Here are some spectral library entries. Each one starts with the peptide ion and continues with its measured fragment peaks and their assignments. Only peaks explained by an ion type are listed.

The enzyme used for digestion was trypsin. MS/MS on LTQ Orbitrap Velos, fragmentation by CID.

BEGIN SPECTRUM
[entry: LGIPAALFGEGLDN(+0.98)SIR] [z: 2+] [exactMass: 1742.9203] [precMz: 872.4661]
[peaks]
375.233[3.4] = y3
490.262[5.2] = y4
495.327[2.4] = a6
500.287[2.3] = internal-PAALF
523.324[9.5] = b6
605.287[6.5] = y5
608.409[3.5] = a7
636.407[8.8] = b7
721.861[4.5] = y14-H2O++
730.871[100.0] = y14++
775.393[15.0] = y7
783.474[13.2] = b8
787.412[4.4] = y15++
904.434[5.1] = y8
961.457[28.1] = y9
969.541[6.4] = b10
1026.565[3.1] = b11
1108.525[22.5] = y10
1139.645[4.0] = b12
1221.618[8.3] = y11
1254.662[2.9] = b13
1292.653[3.9] = y12
1460.736[6.1] = y14
END SPECTRUM
ID confidence: 0.98

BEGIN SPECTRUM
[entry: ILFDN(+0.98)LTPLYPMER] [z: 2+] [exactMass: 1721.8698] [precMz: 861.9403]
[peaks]
489.269[2.4] = b4
491.215[1.7] = internal-LFDN(+0.98)
532.254[70.2] = y4
586.284[2.2] = b5-H2O
604.296[6.0] = b5
695.315[14.4] = y5
699.375[1.9] = b6-H2O
717.381[13.3] = b6
739.855[2.2] = y12-H2O++
748.857[8.7] = y12++
800.417[33.8] = b7-H2O
808.393[2.5] = y6
818.428[37.2] = b7
905.453[100.0] = y7
1006.502[24.7] = y8
1028.569[6.9] = b9
1119.588[4.9] = y9
1173.617[8.5] = b10-H2O
1191.628[35.7] = b10
1234.608[2.6] = y10
END SPECTRUM
ID confidence: 0.99

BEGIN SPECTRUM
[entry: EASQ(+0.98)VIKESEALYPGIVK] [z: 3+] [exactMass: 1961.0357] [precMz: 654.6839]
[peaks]
246.180[2.2] = y2
338.704[2.7] = y6++
395.245[6.6] = y7++
399.147[1.7] = b4-H2O
430.763[9.6] = y8++
474.219[2.3] = internal-KESE
478.236[1.7] = b9-H2O++
487.246[1.8] = b9++
498.218[5.0] = b5-H2O
513.337[52.5] = y5
516.229[3.2] = b5
530.290[1.5] = y10-NH3++
551.765[11.4] = b10++
578.277[31.2] = b11-H2O++
587.283[40.5] = b11++
611.301[8.9] = b6-H2O
629.312[10.2] = b6
634.819[54.2] = b12-H2O++
643.825[2.8] = b12++
667.367[5.9] = y12++
676.400[100.0] = y6
716.351[13.1] = b13-H2O++
723.910[9.1] = y13++
725.354[19.4] = b13++
757.406[1.9] = b7
773.446[4.9] = y14++
789.484[35.6] = y7
837.967[1.9] = y15++
849.928[3.8] = b16-H2O++
858.935[5.8] = b16++
860.522[18.9] = y8
868.439[2.5] = b8-H2O
881.482[8.2] = y16++
899.462[2.7] = b17-H2O++
908.470[6.1] = b17++
908.970[7.8] = b17++ isotope
973.478[1.6] = b9
989.564[1.5] = y9
1084.510[4.3] = b10-H2O
1102.523[2.9] = b10
1155.551[10.7] = b11-H2O
1173.555[4.2] = b11
1268.631[4.1] = b12-H2O
END SPECTRUM
ID confidence: 0.99